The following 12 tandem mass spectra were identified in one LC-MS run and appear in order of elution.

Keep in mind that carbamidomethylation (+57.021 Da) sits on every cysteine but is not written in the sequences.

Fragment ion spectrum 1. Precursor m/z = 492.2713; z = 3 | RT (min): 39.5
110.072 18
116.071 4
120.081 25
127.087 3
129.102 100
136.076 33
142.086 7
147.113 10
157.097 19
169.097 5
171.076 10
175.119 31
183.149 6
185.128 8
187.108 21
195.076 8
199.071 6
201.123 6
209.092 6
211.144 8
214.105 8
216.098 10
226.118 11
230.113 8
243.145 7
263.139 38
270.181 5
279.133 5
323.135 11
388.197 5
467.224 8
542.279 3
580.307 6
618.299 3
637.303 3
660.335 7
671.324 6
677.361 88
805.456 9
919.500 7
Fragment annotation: {"175.119": "y1", "467.224": "y3", "580.307": "y4", "677.361": "y5", "805.456": "y6", "919.500": "y7", "157.097": "b2", "270.181": "b3", "660.335": "y5-NH3", "129.102": "a2", "183.149": "internal PL-CO", "185.128": "internal LA", "211.144": "internal PL", "216.098": "internal TN", "243.145": "internal NK", "136.076": "immonium Y"}
Match: GVLATNNKPLYER - confident, 99%

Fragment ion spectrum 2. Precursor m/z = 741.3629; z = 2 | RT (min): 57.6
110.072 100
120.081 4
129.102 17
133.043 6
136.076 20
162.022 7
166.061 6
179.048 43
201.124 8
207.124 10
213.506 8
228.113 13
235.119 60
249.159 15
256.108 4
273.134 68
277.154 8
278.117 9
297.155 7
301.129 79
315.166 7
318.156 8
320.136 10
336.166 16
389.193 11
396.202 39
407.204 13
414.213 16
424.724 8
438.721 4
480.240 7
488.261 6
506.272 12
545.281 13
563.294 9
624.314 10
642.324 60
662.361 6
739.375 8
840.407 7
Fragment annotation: {"179.048": "y1", "278.117": "y2", "840.407": "y8", "301.129": "b2", "414.213": "b3", "642.324": "b5", "739.375": "b6", "438.721": "b7(2+)", "396.202": "b3-H2O", "624.314": "b5-H2O", "480.240": "b8-H2O(2+)", "273.134": "a2", "207.124": "internal PH-CO", "235.119": "internal PH", "249.159": "internal YI-CO", "277.154": "internal YI", "318.156": "internal PHT-H2O", "336.166": "internal PHT", "407.204": "internal PHTA", "506.272": "internal PHTAV", "563.294": "internal PHTAVG", "110.072": "immonium H", "133.043": "immonium C(cam)", "136.076": "immonium Y"}
Match: HYILDPHTAVGVC - confident, 99%

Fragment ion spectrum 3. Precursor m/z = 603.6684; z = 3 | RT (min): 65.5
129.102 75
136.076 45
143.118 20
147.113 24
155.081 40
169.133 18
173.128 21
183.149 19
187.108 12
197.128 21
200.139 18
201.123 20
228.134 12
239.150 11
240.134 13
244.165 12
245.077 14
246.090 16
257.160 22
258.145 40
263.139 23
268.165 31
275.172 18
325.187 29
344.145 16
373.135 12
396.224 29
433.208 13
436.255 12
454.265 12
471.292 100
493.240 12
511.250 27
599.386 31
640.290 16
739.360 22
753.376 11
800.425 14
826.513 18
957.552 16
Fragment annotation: {"147.113": "y1", "275.172": "y2", "471.292": "y4", "599.386": "y5", "826.513": "y7", "957.552": "y8", "268.165": "b3", "753.376": "b7", "129.102": "y1-H2O", "257.160": "y2-H2O", "258.145": "y2-NH3", "454.265": "y4-NH3", "183.149": "a2", "325.187": "internal PVQ", "344.145": "internal DEV", "373.135": "internal QDE", "396.224": "internal PGLQ", "511.250": "internal PGLQD", "640.290": "internal PGLQDE"}
Match: LPGLQDEVMNIKPVQK - confident, 99%

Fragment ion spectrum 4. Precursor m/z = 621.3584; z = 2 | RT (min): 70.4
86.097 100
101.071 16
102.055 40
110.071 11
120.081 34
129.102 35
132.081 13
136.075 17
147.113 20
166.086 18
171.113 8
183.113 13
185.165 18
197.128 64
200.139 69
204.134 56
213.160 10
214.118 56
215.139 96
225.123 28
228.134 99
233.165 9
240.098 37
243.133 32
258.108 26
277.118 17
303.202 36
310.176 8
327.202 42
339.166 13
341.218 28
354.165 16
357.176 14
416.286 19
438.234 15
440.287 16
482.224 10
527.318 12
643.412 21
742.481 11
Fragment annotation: {"147.113": "y1", "204.134": "y2", "303.202": "y3", "416.286": "y4", "643.412": "y6", "742.481": "y7", "243.133": "b2", "129.102": "y1-H2O", "527.318": "y5-NH3", "225.123": "b2-H2O", "354.165": "b3-H2O", "482.224": "b4-H2O", "102.055": "a1", "215.139": "a2", "185.165": "internal LV-CO", "200.139": "internal QV-CO", "213.160": "internal LV", "228.134": "internal QV", "240.098": "internal EQ-H2O", "258.108": "internal EQ", "327.202": "internal QVV", "339.166": "internal EQV-H2O", "341.218": "internal VQL", "357.176": "internal EQV", "440.287": "internal VVQL", "86.097": "immonium L/I", "101.071": "immonium Q"}
Match: ELEQVVQLVGK - confident, 99%

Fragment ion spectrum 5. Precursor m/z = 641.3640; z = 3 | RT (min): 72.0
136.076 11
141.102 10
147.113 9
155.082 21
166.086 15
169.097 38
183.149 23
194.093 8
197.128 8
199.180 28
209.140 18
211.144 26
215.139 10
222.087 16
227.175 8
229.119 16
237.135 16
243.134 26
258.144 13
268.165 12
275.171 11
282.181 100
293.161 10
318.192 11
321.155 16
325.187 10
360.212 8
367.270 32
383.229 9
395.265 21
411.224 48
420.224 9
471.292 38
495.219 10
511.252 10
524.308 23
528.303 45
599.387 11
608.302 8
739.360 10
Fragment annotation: {"147.113": "y1", "275.171": "y2", "471.292": "y4", "599.387": "y5", "227.175": "b2", "258.144": "y2-NH3", "199.180": "a2"}
Match: LLPGLQDEVMNIKPVQK - probable, 85%

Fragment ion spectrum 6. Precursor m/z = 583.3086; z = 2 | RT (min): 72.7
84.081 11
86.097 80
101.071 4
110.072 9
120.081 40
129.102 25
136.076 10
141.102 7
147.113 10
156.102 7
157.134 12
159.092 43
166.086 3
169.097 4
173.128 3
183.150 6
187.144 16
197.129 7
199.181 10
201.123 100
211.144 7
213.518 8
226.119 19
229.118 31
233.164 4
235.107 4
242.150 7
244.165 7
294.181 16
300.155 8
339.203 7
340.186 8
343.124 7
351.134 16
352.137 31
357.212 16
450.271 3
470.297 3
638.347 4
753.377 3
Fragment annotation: {"147.113": "y1", "294.181": "y2", "450.271": "y4", "638.347": "y6", "753.377": "y7", "229.118": "b2", "300.155": "b3", "129.102": "y1-H2O", "201.123": "a2", "84.081": "immonium K-NH3", "86.097": "immonium L/I", "120.081": "immonium F"}
Match: DIAIDSTGVFK - probable, 85%

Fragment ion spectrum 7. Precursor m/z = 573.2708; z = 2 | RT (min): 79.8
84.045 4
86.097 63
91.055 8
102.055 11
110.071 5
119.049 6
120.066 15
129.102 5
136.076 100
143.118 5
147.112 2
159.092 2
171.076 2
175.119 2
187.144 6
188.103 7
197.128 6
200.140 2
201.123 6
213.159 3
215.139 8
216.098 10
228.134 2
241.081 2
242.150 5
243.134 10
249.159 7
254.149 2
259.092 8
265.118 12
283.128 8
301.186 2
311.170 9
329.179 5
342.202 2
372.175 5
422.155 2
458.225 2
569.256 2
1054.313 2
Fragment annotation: {"120.066": "y1", "283.128": "y2", "216.098": "b2", "329.179": "b3", "458.225": "b4", "102.055": "y1-H2O", "265.118": "y2-H2O", "311.170": "b3-H2O", "569.256": "b5-H2O", "188.103": "a2", "301.186": "a3", "187.144": "internal TL-CO", "197.128": "internal TL-H2O", "215.139": "internal TL", "241.081": "internal EE-H2O", "243.134": "internal LE", "259.092": "internal EE", "372.175": "internal LEE", "422.155": "internal EEY", "84.045": "immonium E-H2O", "86.097": "immonium L/I", "136.076": "immonium Y"}
Match: NTLEEYIYT - confident, 99%

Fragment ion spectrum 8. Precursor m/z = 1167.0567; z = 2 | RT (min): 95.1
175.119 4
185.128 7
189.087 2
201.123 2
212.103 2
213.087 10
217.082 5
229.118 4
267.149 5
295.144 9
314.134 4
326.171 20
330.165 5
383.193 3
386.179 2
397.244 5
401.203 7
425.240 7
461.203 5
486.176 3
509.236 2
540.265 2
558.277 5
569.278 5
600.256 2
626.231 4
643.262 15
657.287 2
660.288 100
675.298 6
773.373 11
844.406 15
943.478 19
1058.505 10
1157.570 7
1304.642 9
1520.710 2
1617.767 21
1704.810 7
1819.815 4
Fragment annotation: {"175.119": "y1", "660.288": "y5", "773.373": "y6", "844.406": "y7", "943.478": "y8", "1058.505": "y9", "1157.570": "y10", "1304.642": "y11", "1520.710": "y13", "1617.767": "y14", "1704.810": "y15", "1819.815": "y16", "185.128": "b2", "401.203": "b4", "386.179": "y3-NH3", "643.262": "y5-NH3", "383.193": "b4-H2O", "189.087": "internal TD-CO", "201.123": "internal DL-CO", "217.082": "internal TD", "229.118": "internal DL", "314.134": "internal PSE", "330.165": "internal LTD", "461.203": "internal PSEF", "486.176": "internal PCNN", "675.298": "internal PSEFVD"}
Match: ALTDLDSPSEFVDVAIPCNNR - confident, 99%

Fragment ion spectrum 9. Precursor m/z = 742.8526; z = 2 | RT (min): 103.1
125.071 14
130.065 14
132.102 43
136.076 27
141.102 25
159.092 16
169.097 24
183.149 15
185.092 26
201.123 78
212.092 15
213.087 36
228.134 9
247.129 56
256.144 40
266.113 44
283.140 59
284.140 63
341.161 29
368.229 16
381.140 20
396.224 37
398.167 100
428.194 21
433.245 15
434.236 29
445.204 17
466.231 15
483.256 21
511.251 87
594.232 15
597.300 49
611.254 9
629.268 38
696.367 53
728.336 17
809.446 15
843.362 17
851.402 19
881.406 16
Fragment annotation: {"132.102": "y1", "247.129": "y2", "213.087": "b2", "398.167": "b4", "511.251": "b5", "851.402": "b8", "266.113": "b3-H2O", "381.140": "b4-NH3", "185.092": "a2", "483.256": "a5", "283.140": "internal PAN", "341.161": "internal PWG", "396.224": "internal PANL", "428.194": "internal PWGS", "629.268": "internal PWGSSN", "159.092": "immonium W"}
Match: DPANLPWGSSNVDI - probable, 90%

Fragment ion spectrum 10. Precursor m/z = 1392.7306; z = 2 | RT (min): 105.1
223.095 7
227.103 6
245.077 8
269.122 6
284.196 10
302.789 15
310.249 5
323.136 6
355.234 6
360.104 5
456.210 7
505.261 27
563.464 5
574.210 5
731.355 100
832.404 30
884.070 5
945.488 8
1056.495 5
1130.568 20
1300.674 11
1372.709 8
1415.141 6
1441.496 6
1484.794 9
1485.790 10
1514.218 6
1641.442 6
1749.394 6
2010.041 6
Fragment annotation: {"505.261": "y4", "731.355": "y6", "832.404": "y7", "945.488": "y8", "1130.568": "y10", "284.196": "b3", "355.234": "b4", "1484.794": "b15", "227.103": "internal PE", "245.077": "internal DE", "360.104": "internal DED", "456.210": "internal PETQ", "1485.790": "b15+i"}
Match: AVIADEDTTTGLLLAGIGQITPETQEK - probable, 90%

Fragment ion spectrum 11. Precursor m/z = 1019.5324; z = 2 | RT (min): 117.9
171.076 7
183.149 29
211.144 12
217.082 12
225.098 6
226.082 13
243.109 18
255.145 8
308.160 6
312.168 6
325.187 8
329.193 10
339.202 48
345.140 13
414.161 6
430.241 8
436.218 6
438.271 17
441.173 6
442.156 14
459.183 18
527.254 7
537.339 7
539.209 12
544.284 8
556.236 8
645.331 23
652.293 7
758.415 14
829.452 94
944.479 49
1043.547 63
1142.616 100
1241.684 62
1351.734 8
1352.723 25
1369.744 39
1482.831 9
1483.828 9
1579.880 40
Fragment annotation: {"329.193": "y3", "430.241": "y4", "544.284": "y5", "645.331": "y6", "758.415": "y7", "829.452": "y8", "944.479": "y9", "1043.547": "y10", "1142.616": "y11", "1241.684": "y12", "1369.744": "y13", "1482.831": "y14", "1579.880": "y15", "217.082": "b2", "345.140": "b3", "459.183": "b4", "556.236": "b5", "255.145": "y2-NH3", "312.168": "y3-NH3", "527.254": "y5-NH3", "1351.734": "y13-H2O", "1352.723": "y13-NH3", "441.173": "b4-H2O", "442.156": "b4-NH3", "539.209": "b5-NH3", "652.293": "b6-NH3", "183.149": "internal PI-CO", "211.144": "internal PI", "243.109": "internal QN", "325.187": "internal NPI", "339.202": "internal PIQ", "438.271": "internal PIQV", "537.339": "internal PIQVV", "1483.828": "y14+i"}
Match: TDQNPIQVVVDAITNTGPR - confident, 99%

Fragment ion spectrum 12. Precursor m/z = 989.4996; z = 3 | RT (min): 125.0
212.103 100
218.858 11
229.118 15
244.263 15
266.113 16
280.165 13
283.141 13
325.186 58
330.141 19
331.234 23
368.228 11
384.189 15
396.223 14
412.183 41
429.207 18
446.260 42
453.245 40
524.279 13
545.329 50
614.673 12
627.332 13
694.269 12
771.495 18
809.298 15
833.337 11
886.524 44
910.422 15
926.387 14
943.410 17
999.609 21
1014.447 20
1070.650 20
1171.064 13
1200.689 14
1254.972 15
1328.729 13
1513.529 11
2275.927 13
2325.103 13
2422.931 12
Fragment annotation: {"331.234": "y3", "446.260": "y4", "545.329": "y5", "771.495": "y7", "886.524": "y8", "999.609": "y9", "1070.650": "y10", "1328.729": "y12", "330.141": "b4", "429.207": "b5", "943.410": "b11", "1014.447": "b12", "412.183": "b5-NH3", "926.387": "b11-NH3", "212.103": "internal PN", "229.118": "internal LD", "283.141": "internal APN", "325.186": "internal PNI", "396.223": "internal APNI", "453.245": "internal PNIQ"}
Match: SAGNVGDEGGVAPNIQTAEEALDLIVDAIK - probable, 90%

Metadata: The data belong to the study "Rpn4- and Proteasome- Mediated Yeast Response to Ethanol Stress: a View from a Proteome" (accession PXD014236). The sample material stems from Saccharomyces cerevisiae. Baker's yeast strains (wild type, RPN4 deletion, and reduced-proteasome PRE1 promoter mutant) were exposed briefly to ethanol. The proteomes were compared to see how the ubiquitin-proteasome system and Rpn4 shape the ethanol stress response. The sample: medium: YPD. Enzymatic digestion was performed using trypsin. Acquired on Q Exactive HF.